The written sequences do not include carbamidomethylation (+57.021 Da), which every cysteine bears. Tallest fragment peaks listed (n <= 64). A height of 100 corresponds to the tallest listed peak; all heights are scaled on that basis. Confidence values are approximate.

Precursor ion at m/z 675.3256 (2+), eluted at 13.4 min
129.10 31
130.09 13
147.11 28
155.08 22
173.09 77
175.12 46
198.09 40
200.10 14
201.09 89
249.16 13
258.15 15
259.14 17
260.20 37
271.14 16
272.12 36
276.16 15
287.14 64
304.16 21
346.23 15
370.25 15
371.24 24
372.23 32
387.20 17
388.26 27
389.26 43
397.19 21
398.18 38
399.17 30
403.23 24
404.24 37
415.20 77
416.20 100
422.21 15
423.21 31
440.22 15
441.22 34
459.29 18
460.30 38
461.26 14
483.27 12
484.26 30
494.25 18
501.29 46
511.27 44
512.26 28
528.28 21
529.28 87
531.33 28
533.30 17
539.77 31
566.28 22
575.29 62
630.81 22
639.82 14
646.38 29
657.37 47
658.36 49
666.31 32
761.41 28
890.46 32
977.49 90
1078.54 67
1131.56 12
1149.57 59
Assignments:
147.11,y1
276.16,y2
533.30,y4
646.38,y5
761.41,y6
890.46,y7
977.49,y8
1078.54,y9
539.77,y9++
1149.57,y10
575.29,y10++
639.82,y11++
201.09,b2
272.12,b3
129.10,y1-H2O
130.09,y1-NH3
258.15,y2-H2O
1131.56,y10-H2O
566.28,y10-H2O++
630.81,y11-H2O++
173.09,a2
Sequence: AEATSEDLKEEK
P(correct): 0.99
Formula: C55H92N14O25; Calculated monoisotopic mass: 1348.6358 Da; Mass error: +0.6 ppm; Matched intensity: 36%; Backbone bonds with an ion: 10 of 11; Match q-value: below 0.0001; Organism: Pisum sativum; Measured neutral mass: 1348.637 Da

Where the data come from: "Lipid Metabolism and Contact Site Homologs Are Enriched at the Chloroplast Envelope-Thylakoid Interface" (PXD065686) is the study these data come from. Organism: Lathyrus oleraceus. Conditions of this sample: material: chloroplast membrane fraction; extract: sucrose gradient membrane fraction, in-gel tryptic digest. The proteins underwent trypsin digestion. Mass spectrometer used: Orbitrap Eclipse.